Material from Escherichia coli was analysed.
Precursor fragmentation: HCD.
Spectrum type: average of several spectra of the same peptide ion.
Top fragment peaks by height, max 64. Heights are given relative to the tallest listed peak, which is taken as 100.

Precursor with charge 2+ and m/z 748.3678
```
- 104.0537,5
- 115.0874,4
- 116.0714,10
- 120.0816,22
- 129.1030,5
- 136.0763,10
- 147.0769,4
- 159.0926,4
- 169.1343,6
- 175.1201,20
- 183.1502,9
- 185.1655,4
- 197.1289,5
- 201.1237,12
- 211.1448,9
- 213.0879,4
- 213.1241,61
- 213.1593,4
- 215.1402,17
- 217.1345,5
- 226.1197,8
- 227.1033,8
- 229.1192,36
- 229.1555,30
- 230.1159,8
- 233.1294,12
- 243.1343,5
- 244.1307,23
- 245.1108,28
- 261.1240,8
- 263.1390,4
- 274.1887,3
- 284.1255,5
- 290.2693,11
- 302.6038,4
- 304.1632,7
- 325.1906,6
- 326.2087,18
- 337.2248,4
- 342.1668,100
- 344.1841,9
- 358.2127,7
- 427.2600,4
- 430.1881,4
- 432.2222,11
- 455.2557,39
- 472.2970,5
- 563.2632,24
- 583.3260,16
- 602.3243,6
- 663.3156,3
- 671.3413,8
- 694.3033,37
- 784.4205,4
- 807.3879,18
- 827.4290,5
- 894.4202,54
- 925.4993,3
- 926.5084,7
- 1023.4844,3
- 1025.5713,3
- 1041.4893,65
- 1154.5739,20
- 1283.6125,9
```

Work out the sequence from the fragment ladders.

The neutral mass is 1494.721 Da for the 2+ precursor at m/z 748.3678.

Series: y; read from: C-terminus; start: water plus a proton (19.018):
y1 175.1201: +156.1023 = R
y2 304.1632: +129.0431 = E
y3 432.2222: +128.0590 = Q
y4 563.2632: +131.0410 = M
y5 694.3033: +131.0401 = M
y6 807.3879: +113.0846 = L/I
y7 894.4202: +87.0323 = S
y8 1041.4893: +147.0691 = F
y9 1154.5739: +113.0846 = L/I
y10 1283.6125: +129.0386 = E
MH+ minus the last y ion: 212.12 = an unread stretch

b ions in order from the N-terminus, measured from a proton (1.007):
b 213.1241: +212.1168 = an unread stretch
b 342.1668: +129.0427 = E
b 455.2557: +113.0889 = L/I
b 602.3243: +147.0686 = F

The steps fix [gap 212.1168]ELFSLMMQER, where a mass stands for residues that they leave open. L is written for L/I.

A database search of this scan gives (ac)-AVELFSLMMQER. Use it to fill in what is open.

Gap 212.1168 -> (ac)-AV (212.116)
The peptide's calculated mass is 1494.721 Da.

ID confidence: 0.99
What each peak is: b3 at 342.1668, y8 at 1041.4893, b2 at 213.1241, y7 at 894.4202, b4 at 455.2557, y5 at 694.3033, int. VE at 229.1192, y4 at 563.2632, imm F at 120.0816, y9 at 1154.5739, y1 at 175.1201, y6 at 807.3879, int. EL-CO at 215.1402, int. SL at 201.1237, y3 at 432.2222, y10 at 1283.6125, b6-H2O at 671.3413, y2 at 304.1632, b5 at 602.3243, int. EL at 243.1343, imm M at 104.0537, a4 at 427.2600, b7-H2O at 784.4205, y8-H2O at 1023.4844